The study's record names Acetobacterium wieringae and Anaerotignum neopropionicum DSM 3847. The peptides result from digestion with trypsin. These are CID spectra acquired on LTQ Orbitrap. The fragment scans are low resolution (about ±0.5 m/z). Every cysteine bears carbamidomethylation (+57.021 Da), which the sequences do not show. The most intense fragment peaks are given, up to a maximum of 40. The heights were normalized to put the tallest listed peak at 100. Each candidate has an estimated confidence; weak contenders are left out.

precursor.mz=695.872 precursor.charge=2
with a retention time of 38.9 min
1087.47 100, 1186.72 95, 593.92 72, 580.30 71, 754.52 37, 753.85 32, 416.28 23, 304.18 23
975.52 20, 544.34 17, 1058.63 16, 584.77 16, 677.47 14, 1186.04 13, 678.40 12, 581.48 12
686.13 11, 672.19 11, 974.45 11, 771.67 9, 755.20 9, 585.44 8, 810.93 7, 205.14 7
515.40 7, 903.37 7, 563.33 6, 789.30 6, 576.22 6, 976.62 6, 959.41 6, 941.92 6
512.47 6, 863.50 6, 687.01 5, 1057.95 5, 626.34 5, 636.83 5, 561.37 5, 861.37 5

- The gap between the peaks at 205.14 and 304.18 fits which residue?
  Delta = 99.04; match: valine (V) (residue mass 99.07).

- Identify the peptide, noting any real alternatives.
  KTGEPIYNAIVW
Match confidence: 0.99

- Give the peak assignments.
  205.14 y1+
304.18 y2+
416.28 b4+
544.34 b10++
593.92 b11++
626.34 b6+
789.30 b7+
861.37 y7-NH3+
903.37 b8+
974.45 b9+
975.52 y8+
976.62 y8+ isotope
1087.47 b10+
1186.72 b11+

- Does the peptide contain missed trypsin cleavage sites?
  No cut occurred after K1, so the count is 1.